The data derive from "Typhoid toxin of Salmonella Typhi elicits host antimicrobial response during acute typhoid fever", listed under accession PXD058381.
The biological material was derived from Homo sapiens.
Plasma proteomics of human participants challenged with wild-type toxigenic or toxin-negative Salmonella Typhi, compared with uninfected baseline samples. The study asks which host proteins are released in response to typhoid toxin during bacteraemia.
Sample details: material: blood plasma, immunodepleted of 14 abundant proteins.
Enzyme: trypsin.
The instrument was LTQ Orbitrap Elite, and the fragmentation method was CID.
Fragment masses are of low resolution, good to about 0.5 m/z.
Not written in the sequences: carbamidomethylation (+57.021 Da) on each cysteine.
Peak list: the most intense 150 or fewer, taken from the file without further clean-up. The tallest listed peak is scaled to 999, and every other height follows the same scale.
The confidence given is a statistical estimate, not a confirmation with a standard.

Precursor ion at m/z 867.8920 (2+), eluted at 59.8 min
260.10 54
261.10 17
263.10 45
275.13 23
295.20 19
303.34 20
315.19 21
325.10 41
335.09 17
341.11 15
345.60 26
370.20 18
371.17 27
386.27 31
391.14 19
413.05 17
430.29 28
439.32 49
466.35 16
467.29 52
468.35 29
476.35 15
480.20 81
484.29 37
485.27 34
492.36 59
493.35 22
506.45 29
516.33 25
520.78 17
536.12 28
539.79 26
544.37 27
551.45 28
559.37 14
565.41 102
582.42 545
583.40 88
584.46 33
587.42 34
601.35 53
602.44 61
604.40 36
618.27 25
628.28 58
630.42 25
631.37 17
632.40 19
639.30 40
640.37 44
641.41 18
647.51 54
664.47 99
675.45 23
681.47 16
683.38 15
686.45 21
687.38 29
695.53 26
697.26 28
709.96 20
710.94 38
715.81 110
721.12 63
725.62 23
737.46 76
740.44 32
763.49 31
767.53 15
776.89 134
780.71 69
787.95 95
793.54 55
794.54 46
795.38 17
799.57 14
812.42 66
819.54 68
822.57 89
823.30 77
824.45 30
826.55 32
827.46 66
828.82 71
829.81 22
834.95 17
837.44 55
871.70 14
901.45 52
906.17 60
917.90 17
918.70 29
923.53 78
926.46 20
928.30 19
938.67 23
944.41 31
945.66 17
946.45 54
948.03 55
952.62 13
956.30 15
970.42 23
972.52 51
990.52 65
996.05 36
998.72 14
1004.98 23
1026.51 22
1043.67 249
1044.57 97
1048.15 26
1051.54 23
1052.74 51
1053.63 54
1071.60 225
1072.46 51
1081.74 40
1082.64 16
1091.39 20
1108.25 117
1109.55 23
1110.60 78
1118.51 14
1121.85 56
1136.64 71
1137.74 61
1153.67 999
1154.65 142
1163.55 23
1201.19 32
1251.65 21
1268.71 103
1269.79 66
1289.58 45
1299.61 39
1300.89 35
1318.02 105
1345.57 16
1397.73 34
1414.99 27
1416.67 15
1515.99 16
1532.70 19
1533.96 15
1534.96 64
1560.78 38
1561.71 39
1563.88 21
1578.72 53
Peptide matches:
1. RYFDTECVPMNFR - confident, 99%
PTMs: only the fixed ones; Formula: C76H111N21O22S2; Monoisotopic mass: 1733.7654 Da; Error: +2.3 ppm; Intensity explained: 42%; Organism: Homo sapiens; Observed mass: 1733.769 Da; Order taken from the database: Y2-F3, T5-E6, P9-M10, N11-R13
Annotation: 439.32 [a3], 467.29 [b3], 565.41 [b4-NH3], 582.42 [b4], 583.40 [b4 iso1], 664.47 [y5], 763.49 [y6], 812.42 [b6], 923.53 [y7], 972.52 [b7], 1043.67 [a8], 1053.63 [b8-H2O], 1071.60 [b8], 1072.46 [b8 iso1], 1136.64 [y9-NH3], 1137.74 [y9-NH3 iso1], 1153.67 [y9], 1154.65 [y9 iso1], 1251.65 [y10-NH3], 1268.71 [y10], 1269.79 [y10 iso1], 1299.61 [b10], 1397.73 [y11-H2O], 1578.72 [y12]